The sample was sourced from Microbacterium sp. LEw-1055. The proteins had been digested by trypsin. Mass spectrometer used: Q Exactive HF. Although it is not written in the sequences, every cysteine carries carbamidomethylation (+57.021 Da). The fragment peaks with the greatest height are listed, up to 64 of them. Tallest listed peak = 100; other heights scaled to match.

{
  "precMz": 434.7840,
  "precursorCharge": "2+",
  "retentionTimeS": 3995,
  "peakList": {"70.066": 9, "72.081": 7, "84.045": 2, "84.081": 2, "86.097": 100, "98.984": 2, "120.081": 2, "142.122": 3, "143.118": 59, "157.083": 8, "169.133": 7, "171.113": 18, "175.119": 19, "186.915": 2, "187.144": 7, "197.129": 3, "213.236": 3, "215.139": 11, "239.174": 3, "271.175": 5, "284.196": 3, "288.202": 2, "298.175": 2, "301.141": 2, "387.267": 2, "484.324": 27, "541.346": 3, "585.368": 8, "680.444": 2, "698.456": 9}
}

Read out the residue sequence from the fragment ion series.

The neutral mass calculated from the precursor m/z 434.7840 and charge 2+ is 867.553 Da.

y series from the C-terminal end, starting value H2O + H+ (19.018):
y1 175.119: +156.101 = R
y2 288.202: +113.083 = L/I
y3 387.267: +99.065 = V
y4 484.324: +97.057 = P
y5 585.368: +101.044 = T
y6 698.456: +113.088 = L/I
From the last y ion to the intact peptide (MH+): 170.10 = tentatively A + V, or G + L/I, order unknown

Beginning at a proton (1.007), read the b ions from the N-terminus:
b2 171.113: +170.106 = tentatively A + V, or G + L/I, order unknown
b3 284.196: +113.083 = L/I

These singly charged ions give only part of the sequence: (170.106 Da)LTPVLR. L = Leu or Ile.

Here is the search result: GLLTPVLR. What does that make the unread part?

- GL: calculated 170.106, observed 170.106
The peptide's calculated mass is 867.554 Da.

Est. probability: 99%
Identified fragments:
ion	m/z
y1 +R	175.119
y2 +L	288.202
y3 +V	387.267
y4 +P	484.324
y5 +T	585.368
y6 +L	698.456
b2 +GL	171.113
b3 +L	284.196
y2-NH3	271.175
y6-H2O	680.444
a2	143.118
internal PV-CO	169.133
internal LT-CO	187.144
internal PV	197.129
internal LT	215.139
internal TPV	298.175
immonium P	70.066
immonium V	72.081
immonium L/I	86.097